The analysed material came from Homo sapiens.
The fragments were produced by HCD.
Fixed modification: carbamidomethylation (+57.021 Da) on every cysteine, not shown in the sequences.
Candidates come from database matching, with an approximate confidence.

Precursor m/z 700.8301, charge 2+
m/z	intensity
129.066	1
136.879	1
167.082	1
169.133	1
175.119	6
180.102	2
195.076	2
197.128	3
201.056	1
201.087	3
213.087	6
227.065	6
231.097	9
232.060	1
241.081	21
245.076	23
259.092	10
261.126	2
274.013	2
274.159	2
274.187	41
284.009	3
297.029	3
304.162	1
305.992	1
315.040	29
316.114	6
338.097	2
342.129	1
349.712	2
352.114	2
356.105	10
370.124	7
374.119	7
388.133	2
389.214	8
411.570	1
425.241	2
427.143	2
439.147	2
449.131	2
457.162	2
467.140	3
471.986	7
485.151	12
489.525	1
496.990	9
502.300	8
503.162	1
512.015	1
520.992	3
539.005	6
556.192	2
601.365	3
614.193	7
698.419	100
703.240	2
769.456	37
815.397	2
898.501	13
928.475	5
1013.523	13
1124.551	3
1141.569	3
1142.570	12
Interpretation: EEEDEAPVLDVR 0.99
PTMs: none
Monoisotopic mass: 1399.6467 Da
Precursor mass error: -0.8 ppm
Intensity explained: 75%
Backbone bonds with an ion: 10 of 11
Taxon: Homo sapiens
Precursor neutral mass: 1399.646 Da
Order not fixed by the main ion series: none
Explained peaks: 698.419 [y_6]; 274.187 [y_2]; 769.456 [y_7]; 245.076 [ED internal]; 241.081 [b_2-H2O]; 1013.523 [y_9]; 898.501 [y_8]; 485.151 [b_4-H2O]; 1142.570 [y_10]; 259.092 [b_2]; 231.097 [a_2]; 389.214 [y_3]; 502.300 [y_4]; 614.193 [b_5-H2O]; 374.119 [EED internal]; 370.124 [b_3-H2O]; 175.119 [y_1]; 316.114 [DEA internal]; 227.065 [ED-H2O internal]; 201.087 [EA internal]; 601.365 [y_5]; 1124.551 [y_10-H2O]; 197.128 [PV internal]; 349.712 [y_6++]; 425.241 [PVLD internal]; 703.240 [b_6]; 388.133 [b_3]; 169.133 [PV-CO internal]; 503.162 [b_4]